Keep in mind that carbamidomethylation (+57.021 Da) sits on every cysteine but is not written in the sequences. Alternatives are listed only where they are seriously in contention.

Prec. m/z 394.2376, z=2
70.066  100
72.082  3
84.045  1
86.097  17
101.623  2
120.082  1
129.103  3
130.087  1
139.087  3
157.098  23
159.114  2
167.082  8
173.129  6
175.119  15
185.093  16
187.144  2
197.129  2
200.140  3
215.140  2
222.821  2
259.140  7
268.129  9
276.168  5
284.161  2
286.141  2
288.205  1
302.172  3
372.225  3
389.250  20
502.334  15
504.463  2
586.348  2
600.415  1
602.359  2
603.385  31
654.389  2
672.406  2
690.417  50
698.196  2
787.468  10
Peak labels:
- 70.066: P immonium
- 690.417: y6
- 603.385: y5
- 157.098: a2
- 389.250: y3
- 86.097: L/I immonium
- 185.093: b2
- 175.119: y1
- 502.334: y4
- 787.468: prec
- 268.129: b3-H2O
- 167.082: b2-H2O
- 259.140: y2-NH3
- 276.168: y2
- 302.172: internal-STL
- 372.225: y3-NH3
- 286.141: b3
- 187.144: internal-TL-CO
- 284.161: internal-STL-H2O
- 672.406: y6-H2O
- 197.129: internal-TL-H2O
- 215.140: internal-TL
Assignment: PSTLLTR
Match probability: 99%
Modified residues: none
Elemental formula: C34H62N10O11
Precursor mass error: +0.9 ppm
Matched intensity: 90%
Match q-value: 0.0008
Measured neutral mass: 786.461 Da
Order taken from the database: none

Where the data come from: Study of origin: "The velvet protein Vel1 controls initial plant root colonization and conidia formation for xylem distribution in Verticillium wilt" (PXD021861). Sampled organism(s): Verticillium dahliae JR2. Conditions of this sample: strain: JR2; material: mycelium; medium: potato dextrose medium; time: 72 h growth; extract: GFP-Trap affinity pull-down. Peptides were generated by digestion with trypsin. What were the spectra measured on? Q Exactive HF. These are deconvoluted peaks, so an ion of higher charge, the precursor included, can appear at its 1+ m/z.